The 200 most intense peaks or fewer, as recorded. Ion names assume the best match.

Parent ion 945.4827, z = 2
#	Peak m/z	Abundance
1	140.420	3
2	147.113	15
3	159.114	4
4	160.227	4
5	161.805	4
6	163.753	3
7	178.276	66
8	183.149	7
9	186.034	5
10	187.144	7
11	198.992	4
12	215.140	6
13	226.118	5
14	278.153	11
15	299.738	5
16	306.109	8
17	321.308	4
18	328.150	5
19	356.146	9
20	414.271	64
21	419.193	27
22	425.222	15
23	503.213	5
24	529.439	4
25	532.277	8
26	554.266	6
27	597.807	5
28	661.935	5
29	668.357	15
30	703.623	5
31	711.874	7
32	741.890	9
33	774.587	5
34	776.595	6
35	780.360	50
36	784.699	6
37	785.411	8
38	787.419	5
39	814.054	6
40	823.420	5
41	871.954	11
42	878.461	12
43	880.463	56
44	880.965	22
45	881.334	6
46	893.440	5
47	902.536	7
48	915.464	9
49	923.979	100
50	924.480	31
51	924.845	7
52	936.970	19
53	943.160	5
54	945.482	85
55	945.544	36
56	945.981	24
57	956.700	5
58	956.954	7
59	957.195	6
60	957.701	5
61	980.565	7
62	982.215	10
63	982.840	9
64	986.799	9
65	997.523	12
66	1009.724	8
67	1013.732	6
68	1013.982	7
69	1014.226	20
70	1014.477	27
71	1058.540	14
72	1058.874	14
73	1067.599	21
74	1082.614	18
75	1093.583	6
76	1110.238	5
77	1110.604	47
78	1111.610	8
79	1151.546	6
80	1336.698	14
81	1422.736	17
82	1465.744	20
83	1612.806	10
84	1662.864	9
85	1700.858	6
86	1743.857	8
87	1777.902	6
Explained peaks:
y(1) 147.113
y(2) 278.153
y(3) 425.222
y(4) 554.266
y(6) 780.360
y(7) 893.440
y(13) 1662.864
y(14)(2+) 880.463
b(8) 997.523
b(9) 1110.604
b(11) 1336.698
b(12) 1465.744
b(13) 1612.806
b(14) 1743.857
y(9)-NH3 1151.546
y(13)-NH3(2+) 823.420
y(14)-NH3(2+) 871.954
b(9)-NH3 1093.583
a(9) 1082.614
precursor-NH3(2+) 936.970
precursor(2+) 945.482
int PEE 356.146
int PEEF 503.213
y(14)(2+) iso1 880.965
precursor(2+) iso1 945.981
b(9) iso1 1111.610
Putative peptide: [+43.0058]-SPPQLRQFLPEEFMK
Chance of being right: 0.90
Monoisotopic mass: 1888.9506 Da
Precursor mass error: +0.2 ppm
Intensity explained: 40%
Cleavages seen: 8 of 14
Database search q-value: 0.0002
Neutral mass: 1888.951 Da

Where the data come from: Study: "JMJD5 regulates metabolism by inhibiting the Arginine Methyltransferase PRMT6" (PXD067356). Species in the dataset: Homo sapiens and Mus musculus. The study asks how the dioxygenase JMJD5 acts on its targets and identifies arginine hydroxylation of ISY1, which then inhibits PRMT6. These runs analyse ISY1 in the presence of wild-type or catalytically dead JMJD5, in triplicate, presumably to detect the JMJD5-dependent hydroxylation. Sample details: genotype: JMJD5 wild type. Cleaved with trypsin. Fragmentation by HCD; spectra measured on Orbitrap Fusion Lumos.